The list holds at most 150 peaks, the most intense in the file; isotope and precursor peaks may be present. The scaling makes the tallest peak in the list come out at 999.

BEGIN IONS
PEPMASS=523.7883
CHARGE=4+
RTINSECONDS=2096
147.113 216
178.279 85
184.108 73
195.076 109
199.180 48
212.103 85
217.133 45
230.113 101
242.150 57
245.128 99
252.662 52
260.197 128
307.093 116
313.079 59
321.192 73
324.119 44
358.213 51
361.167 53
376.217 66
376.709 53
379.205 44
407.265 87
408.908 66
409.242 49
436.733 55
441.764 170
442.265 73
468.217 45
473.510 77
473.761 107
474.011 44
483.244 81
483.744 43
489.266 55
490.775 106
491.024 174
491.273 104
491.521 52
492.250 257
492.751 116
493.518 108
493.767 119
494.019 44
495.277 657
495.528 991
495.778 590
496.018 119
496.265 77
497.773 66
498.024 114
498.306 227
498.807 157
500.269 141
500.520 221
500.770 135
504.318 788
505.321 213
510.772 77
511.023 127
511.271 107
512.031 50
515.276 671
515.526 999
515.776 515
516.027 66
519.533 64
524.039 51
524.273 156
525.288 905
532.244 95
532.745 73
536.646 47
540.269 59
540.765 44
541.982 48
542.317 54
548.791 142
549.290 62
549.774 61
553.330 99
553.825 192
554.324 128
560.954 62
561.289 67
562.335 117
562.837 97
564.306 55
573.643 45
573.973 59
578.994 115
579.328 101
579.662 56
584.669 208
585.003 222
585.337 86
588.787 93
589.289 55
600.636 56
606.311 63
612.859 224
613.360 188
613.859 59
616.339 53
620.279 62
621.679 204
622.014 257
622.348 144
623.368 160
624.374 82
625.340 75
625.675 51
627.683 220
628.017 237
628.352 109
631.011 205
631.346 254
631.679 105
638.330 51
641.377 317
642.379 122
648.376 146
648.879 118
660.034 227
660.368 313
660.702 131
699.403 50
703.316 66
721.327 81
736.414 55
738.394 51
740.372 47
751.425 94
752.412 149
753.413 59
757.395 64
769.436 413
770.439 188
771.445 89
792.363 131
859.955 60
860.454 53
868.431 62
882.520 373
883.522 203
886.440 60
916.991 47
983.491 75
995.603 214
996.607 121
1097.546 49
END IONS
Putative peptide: NPEQRATATQLLQHPFIK [near certain, 99%]
Mods: none
Bond coverage: 15 of 17
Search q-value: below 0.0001
Matched peaks: 147.113 y1, 184.108 a2, 195.076 b2-17, 212.103 b2, 252.662 y4^2+, 260.197 y2, 321.192 y5^2+, 324.119 b3-17, 358.213 internal PFI, 376.709 y6-17^2+, 407.265 y3, 408.908 y10^3+, 409.242 y10^3+ iso1, 441.764 y7^2+, 442.265 y7^2+ iso1, 495.277 y17^4+, 495.528 y17^4+ iso1, 495.778 y17^4+ iso2, 498.306 y8^2+, 498.807 y8^2+ iso1, 504.318 y4, 505.321 y4 iso1, 519.533 p-17^4+, 540.269 b10-18^2+, 540.765 b10-18^2+ iso1, 541.982 y14^3+, 542.317 y14^3+ iso1, 553.825 y9-17^2+, 554.324 y9-17^2+ iso1, 562.335 y9^2+, 562.837 y9^2+ iso1, 584.669 y15^3+, 585.003 y15^3+ iso1, 585.337 y15^3+ iso2, 612.859 y10^2+, 613.360 y10^2+ iso1, 613.859 y10^2+ iso2, 627.683 y16^3+, 628.017 y16^3+ iso1, 628.352 y16^3+ iso2, 641.377 y5, 642.379 y5 iso1, 648.376 y11^2+, 648.879 y11^2+ iso1, 660.034 y17^3+, 660.368 y17^3+ iso1, 660.702 y17^3+ iso2, 752.412 y6-17, 753.413 y6-17 iso1, 769.436 y6, 770.439 y6 iso1, 771.445 y6 iso2, 868.431 b8, 882.520 y7, 883.522 y7 iso1, 995.603 y8, 996.607 y8 iso1

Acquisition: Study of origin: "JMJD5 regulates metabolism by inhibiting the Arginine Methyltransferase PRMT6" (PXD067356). The study's record names Homo sapiens and Mus musculus. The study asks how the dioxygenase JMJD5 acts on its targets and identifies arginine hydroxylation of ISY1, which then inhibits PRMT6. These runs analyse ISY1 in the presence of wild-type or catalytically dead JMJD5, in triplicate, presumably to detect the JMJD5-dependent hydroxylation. The sample: genotype: JMJD5 wild type. Proteins were proteolysed with trypsin. The mass spectrometer used was Orbitrap Fusion Lumos, with HCD as the fragmentation method.